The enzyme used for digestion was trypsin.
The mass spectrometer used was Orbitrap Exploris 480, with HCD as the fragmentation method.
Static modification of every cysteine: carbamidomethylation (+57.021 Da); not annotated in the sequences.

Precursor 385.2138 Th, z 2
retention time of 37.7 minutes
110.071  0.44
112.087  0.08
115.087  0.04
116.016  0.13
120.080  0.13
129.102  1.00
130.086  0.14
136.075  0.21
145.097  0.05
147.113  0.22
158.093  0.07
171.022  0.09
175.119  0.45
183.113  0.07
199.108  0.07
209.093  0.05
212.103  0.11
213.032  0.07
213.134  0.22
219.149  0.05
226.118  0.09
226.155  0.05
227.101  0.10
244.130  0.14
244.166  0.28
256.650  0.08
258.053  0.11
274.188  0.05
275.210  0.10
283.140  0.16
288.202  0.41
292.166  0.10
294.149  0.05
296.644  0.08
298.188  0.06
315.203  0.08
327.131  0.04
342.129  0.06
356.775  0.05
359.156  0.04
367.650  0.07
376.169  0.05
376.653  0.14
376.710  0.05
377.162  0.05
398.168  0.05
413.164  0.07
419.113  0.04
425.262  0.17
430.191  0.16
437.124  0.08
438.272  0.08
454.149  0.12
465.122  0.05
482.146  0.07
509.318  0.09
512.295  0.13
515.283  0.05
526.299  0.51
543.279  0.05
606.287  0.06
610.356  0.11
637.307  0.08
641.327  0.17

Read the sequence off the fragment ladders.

For the precursor at m/z 385.2138 in charge state 2+, the neutral mass is 768.413 Da.

y ladder from the C-terminus, baseline water + proton = 19.018:
y1 147.113: +128.095 = K
y2 244.166: +97.053 = P
y3 315.203: +71.037 = A
y5 526.299: +211.096 = a gap that may be N + P (this step gives no order)
y6 641.327: +115.028 = D
From the last y ion to the whole peptide (MH+): 128.09 = K

These steps get as far as KD[gap 211.096]APK, leaving the gaps open.

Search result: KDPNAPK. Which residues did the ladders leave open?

The gap of 211.096 is PN, calculated 211.096.
Calculated mass 768.413 Da; observed 768.413 Da.

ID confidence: confident, 99%
Ion assignments: y1-H2O at 129.102, y1-NH3 at 130.086, y1 at 147.113, b2-H2O at 226.118, y2-H2O at 226.155, b2-NH3 at 227.101, b2 at 244.130, y2 at 244.166, int(PNA) at 283.140, y3 at 315.203, int(DPN) at 327.131, int(DPNA) at 398.168, y5 at 526.299, b6-NH3 at 606.287, y6 at 641.327
Probably co-isolated: KDDAITAYKK/3 at m/z 384.88, with y2 at 275.210, b3 at 359.156, b4 at 430.191, y3 at 438.272, b5 at 543.279, y5 at 610.356